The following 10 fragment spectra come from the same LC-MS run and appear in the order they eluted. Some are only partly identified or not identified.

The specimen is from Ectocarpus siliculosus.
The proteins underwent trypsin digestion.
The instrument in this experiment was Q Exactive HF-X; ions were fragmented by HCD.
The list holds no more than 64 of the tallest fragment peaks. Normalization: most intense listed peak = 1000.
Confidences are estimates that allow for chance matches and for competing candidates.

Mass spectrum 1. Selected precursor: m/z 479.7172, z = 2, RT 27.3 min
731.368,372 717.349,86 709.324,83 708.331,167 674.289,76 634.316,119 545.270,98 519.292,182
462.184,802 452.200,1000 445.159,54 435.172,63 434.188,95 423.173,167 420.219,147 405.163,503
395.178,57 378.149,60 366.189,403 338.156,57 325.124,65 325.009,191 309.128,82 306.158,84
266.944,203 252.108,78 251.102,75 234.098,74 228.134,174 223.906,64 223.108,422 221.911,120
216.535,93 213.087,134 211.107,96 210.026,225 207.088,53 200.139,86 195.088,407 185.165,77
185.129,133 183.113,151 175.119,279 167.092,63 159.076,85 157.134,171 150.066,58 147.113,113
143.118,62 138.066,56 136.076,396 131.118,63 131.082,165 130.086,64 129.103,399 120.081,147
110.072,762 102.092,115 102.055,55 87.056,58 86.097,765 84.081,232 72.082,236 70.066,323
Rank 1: SYYGDTPR [long shot]
Marked peaks:
mz,ion
223.11,a2
136.08,Y immonium
70.07,P immonium
175.12,y1
708.33,y6
545.27,y5
251.10,b2

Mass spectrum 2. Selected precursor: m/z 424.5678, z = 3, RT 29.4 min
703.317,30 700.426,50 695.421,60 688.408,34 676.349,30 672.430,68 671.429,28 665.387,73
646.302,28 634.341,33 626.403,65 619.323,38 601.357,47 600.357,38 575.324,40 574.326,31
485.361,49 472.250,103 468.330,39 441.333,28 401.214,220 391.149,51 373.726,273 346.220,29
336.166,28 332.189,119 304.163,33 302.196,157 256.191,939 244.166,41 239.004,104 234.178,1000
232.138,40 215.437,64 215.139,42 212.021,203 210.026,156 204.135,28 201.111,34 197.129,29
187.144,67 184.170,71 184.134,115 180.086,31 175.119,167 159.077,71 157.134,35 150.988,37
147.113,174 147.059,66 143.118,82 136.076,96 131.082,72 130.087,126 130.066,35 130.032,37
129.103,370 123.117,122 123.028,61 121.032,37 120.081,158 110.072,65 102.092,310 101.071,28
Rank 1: VRVLTGC[Propionamide]APER [toss-up]
Marked peaks:
mz,ion
401.21,y3
175.12,y1
120.08,b2-NH3^2
472.25,y4
626.40,b6
468.33,b4
201.11,y3^2
304.16,y2
703.32,y6
646.30,y5

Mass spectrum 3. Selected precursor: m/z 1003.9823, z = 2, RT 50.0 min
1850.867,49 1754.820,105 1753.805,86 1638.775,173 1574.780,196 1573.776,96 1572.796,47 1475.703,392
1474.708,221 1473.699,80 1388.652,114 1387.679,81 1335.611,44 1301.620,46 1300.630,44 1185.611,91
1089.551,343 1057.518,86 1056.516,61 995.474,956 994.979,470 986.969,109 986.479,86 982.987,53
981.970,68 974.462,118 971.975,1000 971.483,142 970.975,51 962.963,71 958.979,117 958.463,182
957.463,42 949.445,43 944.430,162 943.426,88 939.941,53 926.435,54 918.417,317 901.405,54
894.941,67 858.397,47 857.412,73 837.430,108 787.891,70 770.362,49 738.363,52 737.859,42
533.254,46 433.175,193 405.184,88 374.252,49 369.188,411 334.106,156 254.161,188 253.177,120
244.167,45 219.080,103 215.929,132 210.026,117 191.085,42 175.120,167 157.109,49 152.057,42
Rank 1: M[Oxidation]ADVVSSDKLSSSGTYWR isolated at M+2 [likely]
Marked peaks:
mz,ion
1475.70,y13 2nd isotope
1474.71,y13 isotope
433.18,b4
175.12,y1
944.43,y8 isotope
334.11,b3
971.48,precursor-CH4SO^2 isotope
219.08,b2
943.43,y8
405.18,a4
1057.52,y9 isotope
1473.70,y13
1056.52,y9
970.98,precursor-CH4SO^2
157.11,y1-H2O
1572.80,y14
949.45,b9
191.09,a2

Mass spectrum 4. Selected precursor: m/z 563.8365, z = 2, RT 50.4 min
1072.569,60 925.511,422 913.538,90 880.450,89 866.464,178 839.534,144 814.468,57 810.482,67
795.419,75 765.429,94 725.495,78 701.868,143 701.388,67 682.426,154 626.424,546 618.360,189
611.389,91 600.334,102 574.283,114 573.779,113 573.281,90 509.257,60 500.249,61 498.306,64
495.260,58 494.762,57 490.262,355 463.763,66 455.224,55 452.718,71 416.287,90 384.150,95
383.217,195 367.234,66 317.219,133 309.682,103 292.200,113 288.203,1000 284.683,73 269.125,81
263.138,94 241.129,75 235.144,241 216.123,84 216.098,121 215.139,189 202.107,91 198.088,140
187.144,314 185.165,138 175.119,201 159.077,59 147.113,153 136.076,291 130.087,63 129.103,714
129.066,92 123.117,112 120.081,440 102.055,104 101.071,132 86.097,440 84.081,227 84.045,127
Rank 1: AGSANVPIVGIK isolated at M+1 [near certain]
Share of listed intensity explained: 34%
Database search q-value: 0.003
Stretches of unproven order: A1-G2, P7-I8
Marked peaks:
mz,ion
129.10,y1-H2O
626.42,y6
86.10,L/I immonium
84.08,K-NH3 immonium
866.46,b10
147.11,y1
839.53,y8
198.09,b3-H2O
317.22,y3
101.07,a2
216.10,b3
384.15,b5-NH3
129.07,b2
416.29,y4
269.13,b4-H2O
725.50,y7
367.23,int. PIVG
130.09,y1-NH3
500.25,b6

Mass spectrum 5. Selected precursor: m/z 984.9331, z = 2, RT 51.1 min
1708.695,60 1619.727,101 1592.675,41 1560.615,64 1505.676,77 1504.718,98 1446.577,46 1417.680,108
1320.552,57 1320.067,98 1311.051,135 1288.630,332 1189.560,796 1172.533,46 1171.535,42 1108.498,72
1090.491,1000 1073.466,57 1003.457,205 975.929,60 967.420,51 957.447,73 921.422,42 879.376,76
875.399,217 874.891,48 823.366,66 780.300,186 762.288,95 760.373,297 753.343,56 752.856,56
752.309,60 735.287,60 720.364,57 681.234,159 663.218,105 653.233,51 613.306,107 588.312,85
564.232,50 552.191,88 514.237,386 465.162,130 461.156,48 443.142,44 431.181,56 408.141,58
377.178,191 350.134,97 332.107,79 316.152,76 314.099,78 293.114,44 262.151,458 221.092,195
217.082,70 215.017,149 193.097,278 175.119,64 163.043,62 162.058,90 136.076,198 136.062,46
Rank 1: GYEDSEVVSQDFVHDSR [near certain]
Share of listed intensity explained: 78%
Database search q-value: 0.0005
Stretches of unproven order: G1-Y2
Marked peaks:
mz,ion
1090.49,y9
1189.56,y10
262.15,y2
514.24,y4
1288.63,y11
760.37,y6
193.10,a2
875.40,y7
1003.46,y8
136.08,Y immonium
221.09,b2
377.18,y3
780.30,b7
681.23,b6
465.16,b4
1417.68,y12
613.31,y5
1619.73,y14
350.13,b3
762.29,b7-H2O
552.19,b5
332.11,int. EDS
314.10,int. EDS-H2O
316.15,int. SEV
879.38,b8
217.08,int. SE
175.12,y1
975.93,precursor-H2O^2
752.31,a7
408.14,int. YED
1073.47,y9-NH3
431.18,int. DSEV
752.86,y13^2
874.89,y15^2
1172.53,y10-NH3
293.11,int. YE
1592.68,b14

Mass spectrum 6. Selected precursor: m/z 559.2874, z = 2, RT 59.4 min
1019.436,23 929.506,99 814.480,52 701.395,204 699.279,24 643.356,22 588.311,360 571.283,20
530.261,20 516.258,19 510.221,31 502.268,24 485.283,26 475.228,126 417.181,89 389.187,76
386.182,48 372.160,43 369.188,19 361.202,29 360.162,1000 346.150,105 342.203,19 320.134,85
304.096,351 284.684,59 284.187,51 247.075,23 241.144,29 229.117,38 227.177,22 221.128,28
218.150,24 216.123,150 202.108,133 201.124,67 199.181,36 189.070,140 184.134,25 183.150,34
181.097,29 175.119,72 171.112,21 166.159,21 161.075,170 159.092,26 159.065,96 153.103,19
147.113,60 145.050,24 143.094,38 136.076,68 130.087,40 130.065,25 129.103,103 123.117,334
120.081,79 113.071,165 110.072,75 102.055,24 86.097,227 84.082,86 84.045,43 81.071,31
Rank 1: GMDLILDGQR [near certain]
Share of listed intensity explained: 55%
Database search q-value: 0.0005
Stretches of unproven order: G1-M2, D7-Q9
Marked peaks:
mz,ion
360.16,int. MDL
588.31,y5
304.10,b3
86.10,L/I immonium
701.40,y6
161.08,a2
189.07,b2
475.23,y4
929.51,y8
417.18,b4
389.19,a4
175.12,y1
814.48,y7
84.05,Q-NH3 immonium
502.27,a5
643.36,b6
530.26,b5
571.28,y5-NH3
342.20,int. DLI

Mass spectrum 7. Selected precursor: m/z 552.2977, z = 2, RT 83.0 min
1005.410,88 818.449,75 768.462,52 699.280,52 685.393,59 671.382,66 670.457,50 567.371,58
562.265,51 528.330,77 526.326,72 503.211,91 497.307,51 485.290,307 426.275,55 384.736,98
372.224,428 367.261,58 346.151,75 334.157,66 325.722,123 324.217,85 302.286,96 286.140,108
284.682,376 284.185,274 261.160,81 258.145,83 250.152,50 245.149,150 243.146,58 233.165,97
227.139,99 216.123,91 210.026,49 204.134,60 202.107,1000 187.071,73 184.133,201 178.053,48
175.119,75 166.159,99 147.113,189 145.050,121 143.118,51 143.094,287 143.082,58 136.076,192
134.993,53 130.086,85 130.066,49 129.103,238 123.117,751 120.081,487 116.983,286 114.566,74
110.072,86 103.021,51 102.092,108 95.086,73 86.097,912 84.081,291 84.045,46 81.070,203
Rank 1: DGIFWLPAGK [likely]
Marked peaks:
mz,ion
86.10,L/I immonium
120.08,F immonium
372.22,y4
84.08,K-NH3 immonium
129.10,y1-H2O
147.11,y1
286.14,b3
130.09,y1-NH3
258.15,a3
818.45,y7
671.38,y6
204.13,y2

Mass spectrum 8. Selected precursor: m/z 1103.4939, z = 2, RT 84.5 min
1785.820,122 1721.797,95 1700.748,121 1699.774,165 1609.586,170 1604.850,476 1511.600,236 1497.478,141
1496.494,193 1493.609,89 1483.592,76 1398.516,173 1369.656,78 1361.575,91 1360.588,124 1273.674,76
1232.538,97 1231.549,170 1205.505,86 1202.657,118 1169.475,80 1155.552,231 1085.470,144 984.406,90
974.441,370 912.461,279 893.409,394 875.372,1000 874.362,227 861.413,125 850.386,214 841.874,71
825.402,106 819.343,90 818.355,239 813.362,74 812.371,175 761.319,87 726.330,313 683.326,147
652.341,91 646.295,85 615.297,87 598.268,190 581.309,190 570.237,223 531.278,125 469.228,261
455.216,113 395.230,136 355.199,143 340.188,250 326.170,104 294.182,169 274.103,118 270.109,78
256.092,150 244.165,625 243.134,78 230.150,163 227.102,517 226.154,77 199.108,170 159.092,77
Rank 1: EGSFPGDM[Oxidation]TLGGEPYAWTKF [very likely]
Share of listed intensity explained: 20%
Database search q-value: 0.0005
Stretches of unproven order: E1-S3, P5-L10, G11-E13, P14-Y15, K19-F20
Marked peaks:
mz,ion
893.41,y16^2
912.46,y7
1155.55,y10
874.36,b9-CH4SO
581.31,y4
294.18,y2
256.09,b3-H2O
395.23,y3
861.41,y16-CH4SO^2
1785.82,y16
274.10,b3
652.34,y5
159.09,W immonium

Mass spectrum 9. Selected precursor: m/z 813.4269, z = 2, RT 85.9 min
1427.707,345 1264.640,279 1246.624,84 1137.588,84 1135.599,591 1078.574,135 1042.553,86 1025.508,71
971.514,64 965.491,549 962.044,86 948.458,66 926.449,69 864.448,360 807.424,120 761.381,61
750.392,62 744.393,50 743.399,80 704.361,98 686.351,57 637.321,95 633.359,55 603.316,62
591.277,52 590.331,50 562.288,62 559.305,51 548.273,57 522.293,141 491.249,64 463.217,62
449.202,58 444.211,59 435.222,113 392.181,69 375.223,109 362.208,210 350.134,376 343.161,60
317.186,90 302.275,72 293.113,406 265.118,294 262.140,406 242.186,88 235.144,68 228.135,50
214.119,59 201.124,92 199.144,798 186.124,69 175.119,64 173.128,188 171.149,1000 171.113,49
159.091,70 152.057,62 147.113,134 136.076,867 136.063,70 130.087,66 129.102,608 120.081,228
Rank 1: VVYEGLTGGLDFLKD [near certain]
Share of listed intensity explained: 73%
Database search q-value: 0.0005
Stretches of unproven order: G9-L10, K14-D15
Marked peaks:
mz,ion
171.15,a2
136.08,Y immonium
199.14,b2
1135.60,y11
965.49,y9
293.11,int. YE
262.14,y2
350.13,int. YEG
864.45,y8
1427.71,y13
265.12,int. YE-CO
1264.64,y12
120.08,F immonium
362.21,b3
522.29,y4
1078.57,y10
807.42,y7
375.22,y3
637.32,y5
242.19,int. LK
1246.62,y12-H2O
392.18,int. VYE
948.46,y9-NH3
491.25,b4
971.51,b10-H2O
463.22,int. YEGL
343.16,int. GGLD
449.20,int. VYEG
548.27,b5
744.39,b7-H2O
228.14,int. GGL
171.11,int. GL

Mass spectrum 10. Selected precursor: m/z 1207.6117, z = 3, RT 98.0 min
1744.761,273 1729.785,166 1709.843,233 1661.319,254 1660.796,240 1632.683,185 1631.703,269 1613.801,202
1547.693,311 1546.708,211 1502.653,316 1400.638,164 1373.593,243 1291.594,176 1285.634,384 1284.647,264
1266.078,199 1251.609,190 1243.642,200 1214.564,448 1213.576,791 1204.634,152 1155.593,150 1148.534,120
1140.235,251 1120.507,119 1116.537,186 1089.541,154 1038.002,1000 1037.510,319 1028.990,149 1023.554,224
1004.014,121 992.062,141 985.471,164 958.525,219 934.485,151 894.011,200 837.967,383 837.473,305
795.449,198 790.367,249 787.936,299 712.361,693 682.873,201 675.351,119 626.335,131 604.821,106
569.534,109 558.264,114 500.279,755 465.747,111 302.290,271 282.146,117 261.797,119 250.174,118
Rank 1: TTPPPPVVAHPPFDLPLVLEEC[Carbamidomethyl]PMC[Carbamidomethyl]IPDPEVR isolated at M+1 [very likely]
Share of listed intensity explained: 30%
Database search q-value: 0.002
Stretches of unproven order: T1-P3, P4-V18, C25-I26, P27-D28, P29-R32
Marked peaks:
mz,ion
1213.58,y10
500.28,y4
712.36,y6
1502.65,y12
1744.76,y14
1631.70,y13
1373.59,y11
1660.80,y29^2
1243.64,b23-H2O^2
1116.54,y9
985.47,y8
282.15,b3-H2O